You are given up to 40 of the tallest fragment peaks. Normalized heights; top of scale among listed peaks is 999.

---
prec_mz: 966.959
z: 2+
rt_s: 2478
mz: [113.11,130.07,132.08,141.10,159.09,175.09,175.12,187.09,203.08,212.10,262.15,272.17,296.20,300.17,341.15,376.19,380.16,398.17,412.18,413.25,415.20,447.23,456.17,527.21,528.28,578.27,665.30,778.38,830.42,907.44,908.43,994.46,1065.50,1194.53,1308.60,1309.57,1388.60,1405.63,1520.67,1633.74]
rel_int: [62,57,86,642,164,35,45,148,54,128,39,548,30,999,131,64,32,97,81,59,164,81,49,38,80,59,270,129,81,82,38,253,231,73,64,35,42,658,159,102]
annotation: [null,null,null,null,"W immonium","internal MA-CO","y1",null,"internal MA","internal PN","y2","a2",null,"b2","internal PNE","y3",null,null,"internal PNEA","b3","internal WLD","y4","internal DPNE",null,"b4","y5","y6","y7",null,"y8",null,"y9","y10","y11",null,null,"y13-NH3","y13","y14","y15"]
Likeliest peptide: IWLDPNEASEISMANSR 0.99
Modifications: none; Theoretical neutral mass: 1931.9047 Da; Intensity explained: 77%; Cleavages seen: 14 of 16; Precursor neutral mass: 1931.903 Da; Residues whose order the peaks leave open: I1-W2, P5-N6

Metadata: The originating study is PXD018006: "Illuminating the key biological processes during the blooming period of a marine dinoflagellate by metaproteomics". Sample species: Prorocentrum donghaiense. Sample conditions: material: cells (field phytoplankton); setting: coastal sea, dinoflagellate bloom area; extract: tryptic peptides, high-pH reversed-phase fraction. Protease: trypsin. The measurements used Q Exactive HF as the mass spectrometer and HCD for fragmentation.